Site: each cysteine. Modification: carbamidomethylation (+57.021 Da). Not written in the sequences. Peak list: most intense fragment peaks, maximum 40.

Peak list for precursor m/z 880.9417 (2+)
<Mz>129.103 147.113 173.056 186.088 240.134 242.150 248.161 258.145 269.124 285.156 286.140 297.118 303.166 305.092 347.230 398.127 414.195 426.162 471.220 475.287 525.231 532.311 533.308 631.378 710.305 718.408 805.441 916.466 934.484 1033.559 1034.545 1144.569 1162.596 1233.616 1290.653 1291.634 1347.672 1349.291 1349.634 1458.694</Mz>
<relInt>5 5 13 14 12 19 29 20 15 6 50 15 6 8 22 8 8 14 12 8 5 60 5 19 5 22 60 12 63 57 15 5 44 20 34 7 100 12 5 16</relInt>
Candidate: DGLQGGAEVESSVGQVTK [secure]
Modified residues: none
Formula: C72H121N21O30
Calculated monoisotopic mass: 1759.8588 Da
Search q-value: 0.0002
Taxon: Sordaria macrospora
Measured neutral mass: 1759.869 Da
Residues the ladder does not order: D1-G2, G6-A7
Identified fragments:
- y(1)-H2O+, 129.103
- y(1)+, 147.113
- b(2)+, 173.056
- int QG, 186.088
- int LQ, 242.150
- y(2)+, 248.161
- a(3)+, 258.145
- int VGQ, 285.156
- b(3)+, 286.140
- y(3)+, 347.230
- b(4)+, 414.195
- b(5)+, 471.220
- y(4)+, 475.287
- y(5)+, 532.311
- y(6)+, 631.378
- b(8)-H2O+, 710.305
- y(7)+, 718.408
- y(8)+, 805.441
- y(9)-H2O+, 916.466
- y(9)+, 934.484
- y(10)+, 1033.559
- y(11)+, 1162.596
- y(13)+, 1290.653
- y(14)+, 1347.672
- y(15)-NH3+, 1458.694

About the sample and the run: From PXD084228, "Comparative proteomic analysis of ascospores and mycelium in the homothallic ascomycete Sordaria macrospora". Material from Sordaria macrospora was analysed. Mycelium (liquid SWG, 4 days) or ascospores (solid SWG, 9-12 days) ground in liquid nitrogen, lysed; 12% SDS-PAGE lanes cut into 6 slices, in-gel digestion, C18 STAGE tips; nanoLC C18 on Q Exactive HF, data-dependent top-10 HCD. Sample details: genotype: wild type; medium: SWG medium. Proteins were subjected to digestion with trypsin. Instrument and fragmentation method: Q Exactive HF, HCD.